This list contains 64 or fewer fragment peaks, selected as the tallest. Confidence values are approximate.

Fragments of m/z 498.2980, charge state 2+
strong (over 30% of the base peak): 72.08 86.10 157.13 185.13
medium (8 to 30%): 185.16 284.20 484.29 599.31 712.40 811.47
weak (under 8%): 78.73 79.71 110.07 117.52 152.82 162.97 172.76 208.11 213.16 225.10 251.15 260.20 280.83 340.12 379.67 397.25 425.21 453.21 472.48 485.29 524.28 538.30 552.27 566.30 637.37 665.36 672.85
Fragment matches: y2 +LK = 260.20, y3 +H = 397.25, y4 +S = 484.29, y5 +D = 599.31, y6 +L = 712.40, y7 +V = 811.47, b2 +AI = 185.13, b3 +V = 284.20, a2 = 157.13, internal IV-CO = 185.16, internal IV = 213.16, internal SH = 225.10, internal HL = 251.15, internal LDSH = 453.21, Imm-V = 72.08, Imm-L/I = 86.10, Imm-H = 110.07
Proposed peptide: AIVLDSHLK, 99%
Elemental formula: C45H78N12O13
Mass error: +0.3 ppm
Bond coverage: 6 of 8
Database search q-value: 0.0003
Species: Helicobacter pylori

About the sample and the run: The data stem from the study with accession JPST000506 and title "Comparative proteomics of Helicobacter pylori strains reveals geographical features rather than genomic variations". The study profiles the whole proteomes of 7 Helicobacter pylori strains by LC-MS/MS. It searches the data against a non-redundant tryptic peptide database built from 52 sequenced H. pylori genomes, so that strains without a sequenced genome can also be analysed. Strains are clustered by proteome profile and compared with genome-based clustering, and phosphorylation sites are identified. Recorded for this sample: organism: Helicobacter pylori. Proteins were cut into peptides with trypsin.